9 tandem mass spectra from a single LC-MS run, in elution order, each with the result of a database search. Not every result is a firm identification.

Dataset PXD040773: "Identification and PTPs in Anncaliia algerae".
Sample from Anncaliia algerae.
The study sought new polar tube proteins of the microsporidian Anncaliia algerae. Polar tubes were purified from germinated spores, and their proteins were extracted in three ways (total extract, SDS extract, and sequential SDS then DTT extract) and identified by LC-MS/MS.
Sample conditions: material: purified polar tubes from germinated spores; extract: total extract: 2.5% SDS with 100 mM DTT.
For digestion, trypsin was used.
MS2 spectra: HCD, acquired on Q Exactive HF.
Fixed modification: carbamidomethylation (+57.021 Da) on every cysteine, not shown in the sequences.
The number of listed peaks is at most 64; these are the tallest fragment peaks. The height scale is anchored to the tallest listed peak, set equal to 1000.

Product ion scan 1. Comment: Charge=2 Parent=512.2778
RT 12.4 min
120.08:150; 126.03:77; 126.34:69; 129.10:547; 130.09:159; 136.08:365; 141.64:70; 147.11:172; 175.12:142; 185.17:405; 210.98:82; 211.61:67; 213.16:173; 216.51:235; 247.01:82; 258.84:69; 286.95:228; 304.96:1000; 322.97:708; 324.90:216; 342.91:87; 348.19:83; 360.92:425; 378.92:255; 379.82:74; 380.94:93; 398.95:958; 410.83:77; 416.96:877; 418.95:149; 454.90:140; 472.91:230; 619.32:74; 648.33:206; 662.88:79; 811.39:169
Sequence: VLYGGSVNSK
Estimated confidence: likely, 80%
Runners-up: none of these (long shot, 20%)
Precursor neutral mass: 1022.541 Da
Annotated peaks:
ion	m/z
y1-H2O	129.10
y1-NH3	130.09
Imm-Y	136.08
y1	147.11
a2	185.17
b2	213.16
y3	348.19
y7	648.33
y8	811.39

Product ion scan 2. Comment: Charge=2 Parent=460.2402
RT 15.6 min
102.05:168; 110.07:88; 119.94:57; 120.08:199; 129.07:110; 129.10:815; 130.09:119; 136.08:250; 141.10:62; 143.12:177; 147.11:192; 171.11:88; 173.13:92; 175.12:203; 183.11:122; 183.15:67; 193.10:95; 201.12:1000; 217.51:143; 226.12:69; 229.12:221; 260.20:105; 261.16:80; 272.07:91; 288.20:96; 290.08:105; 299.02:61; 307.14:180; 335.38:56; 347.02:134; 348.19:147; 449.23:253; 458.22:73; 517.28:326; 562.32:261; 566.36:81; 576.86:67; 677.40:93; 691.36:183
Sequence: DLEITSNK
Estimated confidence: near certain, 98%
Formula: C38H66N10O16 | Intensity explained: 51% | Species: Anncaliia algerae | Precursor neutral mass: 918.466 Da | Stretches of unproven order: D1-L2
Annotated peaks:
ion	m/z
Imm-E	102.05
y1-H2O	129.10
y1-NH3	130.09
y1	147.11
a2	201.12
b2	229.12
y2	261.16
y3	348.19
y4	449.23
y5	562.32
y6	691.36

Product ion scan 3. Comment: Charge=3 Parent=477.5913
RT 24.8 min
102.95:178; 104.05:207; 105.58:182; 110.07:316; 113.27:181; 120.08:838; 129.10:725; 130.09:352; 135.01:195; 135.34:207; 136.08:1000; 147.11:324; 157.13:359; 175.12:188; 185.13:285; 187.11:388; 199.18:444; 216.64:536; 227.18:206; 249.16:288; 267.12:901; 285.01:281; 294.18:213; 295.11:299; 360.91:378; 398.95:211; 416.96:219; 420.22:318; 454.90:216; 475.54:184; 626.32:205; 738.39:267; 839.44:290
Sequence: no peptide assigned
Precursor neutral mass: 1429.752 Da

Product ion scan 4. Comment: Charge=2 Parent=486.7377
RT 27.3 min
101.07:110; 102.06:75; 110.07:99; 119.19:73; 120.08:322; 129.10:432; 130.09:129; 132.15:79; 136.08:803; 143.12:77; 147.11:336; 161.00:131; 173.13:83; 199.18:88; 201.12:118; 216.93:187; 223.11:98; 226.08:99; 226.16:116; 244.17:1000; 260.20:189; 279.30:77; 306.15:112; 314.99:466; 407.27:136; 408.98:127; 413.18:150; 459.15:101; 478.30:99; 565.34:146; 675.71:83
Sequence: EDYSAFLK
Estimated confidence: very likely, 95%
Formula: C45H65N9O15 | Intensity explained: 45% | Species: Anncaliia algerae | Precursor neutral mass: 971.461 Da | Stretches of unproven order: E1-Y3
Annotated peaks:
ion	m/z
a1	102.06
Imm-F	120.08
y1-H2O	129.10
y1-NH3	130.09
Imm-Y	136.08
y1	147.11
y2	260.20
internal-SAF	306.15
y3	407.27
y4	478.30
y5	565.34

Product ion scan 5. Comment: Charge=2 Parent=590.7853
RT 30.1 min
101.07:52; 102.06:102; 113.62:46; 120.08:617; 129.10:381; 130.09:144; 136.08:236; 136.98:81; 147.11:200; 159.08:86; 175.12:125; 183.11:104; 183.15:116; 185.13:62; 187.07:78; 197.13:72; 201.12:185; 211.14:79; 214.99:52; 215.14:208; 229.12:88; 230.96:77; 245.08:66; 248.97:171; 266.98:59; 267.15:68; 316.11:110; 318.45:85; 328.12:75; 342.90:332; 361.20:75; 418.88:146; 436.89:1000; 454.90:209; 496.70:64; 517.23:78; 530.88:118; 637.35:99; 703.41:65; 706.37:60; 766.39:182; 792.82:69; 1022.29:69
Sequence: ADEVEYLWR
Estimated confidence: very likely, 90%
Formula: C54H77N13O17 | Intensity explained: 17% | Species: Anncaliia algerae | Precursor neutral mass: 1179.556 Da | Stretches of unproven order: A1-D2, Y6-L7
Annotated peaks:
ion	m/z
Imm-E	102.06
Imm-Y	136.08
a2	159.08
y1	175.12
b2	187.07
b3	316.11
y2	361.20
y4	637.35
y5	766.39

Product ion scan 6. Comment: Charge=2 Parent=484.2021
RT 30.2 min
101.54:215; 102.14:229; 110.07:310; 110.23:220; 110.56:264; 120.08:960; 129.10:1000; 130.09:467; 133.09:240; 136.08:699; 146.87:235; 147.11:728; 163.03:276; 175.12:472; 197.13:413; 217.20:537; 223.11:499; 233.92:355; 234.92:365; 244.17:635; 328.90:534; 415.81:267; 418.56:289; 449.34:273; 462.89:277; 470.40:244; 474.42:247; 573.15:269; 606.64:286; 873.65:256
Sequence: no reliable match
Precursor neutral mass: 966.390 Da

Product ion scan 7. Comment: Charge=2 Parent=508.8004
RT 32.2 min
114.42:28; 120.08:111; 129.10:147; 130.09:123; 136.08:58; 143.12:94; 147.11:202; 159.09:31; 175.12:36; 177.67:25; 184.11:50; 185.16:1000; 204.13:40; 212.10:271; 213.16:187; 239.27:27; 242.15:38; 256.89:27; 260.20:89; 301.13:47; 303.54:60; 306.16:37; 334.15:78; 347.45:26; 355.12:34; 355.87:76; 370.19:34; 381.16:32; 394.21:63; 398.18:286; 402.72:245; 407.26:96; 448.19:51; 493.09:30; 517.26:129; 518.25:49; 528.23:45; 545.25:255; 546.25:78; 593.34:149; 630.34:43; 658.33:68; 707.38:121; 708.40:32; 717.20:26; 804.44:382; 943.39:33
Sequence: LVPNWFIK
Estimated confidence: near certain, 98%
Formula: C52H77N11O10 | Intensity explained: 79% | Species: Anncaliia algerae | Precursor neutral mass: 1015.586 Da | Stretches of unproven order: L1-V2
Annotated peaks:
ion	m/z
Imm-F	120.08
y1-H2O	129.10
y1-NH3	130.09
y1	147.11
Imm-W	159.09
internal-PN-CO	184.11
a2	185.16
internal-PN	212.10
b2	213.16
y2	260.20
internal-NW	301.13
internal-WF-CO	306.16
internal-WF	334.15
y6-NH3++	394.21
internal-PNW	398.18
y6++	402.72
y3	407.26
internal-NWF	448.19
internal-PNWF	545.25
y4	593.34
internal-PNWFI	658.33
y5	707.38
y6	804.44

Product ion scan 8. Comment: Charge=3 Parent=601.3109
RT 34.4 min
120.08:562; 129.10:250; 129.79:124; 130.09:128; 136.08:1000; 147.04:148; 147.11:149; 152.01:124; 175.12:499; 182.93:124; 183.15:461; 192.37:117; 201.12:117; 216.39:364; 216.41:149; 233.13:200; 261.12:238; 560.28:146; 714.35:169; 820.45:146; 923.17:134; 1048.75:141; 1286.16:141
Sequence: no confident match
Precursor neutral mass: 1800.911 Da

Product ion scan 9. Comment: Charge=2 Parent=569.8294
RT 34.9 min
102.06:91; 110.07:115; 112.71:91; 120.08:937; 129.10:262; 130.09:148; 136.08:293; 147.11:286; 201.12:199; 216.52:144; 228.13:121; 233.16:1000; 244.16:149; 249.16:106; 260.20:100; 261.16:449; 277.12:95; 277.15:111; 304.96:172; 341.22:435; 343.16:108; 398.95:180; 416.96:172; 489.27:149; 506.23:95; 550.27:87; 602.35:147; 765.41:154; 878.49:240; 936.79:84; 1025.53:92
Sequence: IFLYLNDLK
Estimated confidence: near certain, 98%
Formula: C56H87N11O14 | Intensity explained: 69% | Species: Anncaliia algerae | Precursor neutral mass: 1137.644 Da | Stretches of unproven order: I1-F2, N6-D7
Annotated peaks:
ion	m/z
Imm-F	120.08
y1-H2O	129.10
y1-NH3	130.09
Imm-Y	136.08
y1	147.11
internal-LN	228.13
a2	233.16
internal-LY-CO	249.16
y2	260.20
b2	261.16
internal-LY	277.15
internal-LND	343.16
y4	489.27
internal-YLND	506.23
y5	602.35
y6	765.41
y7	878.49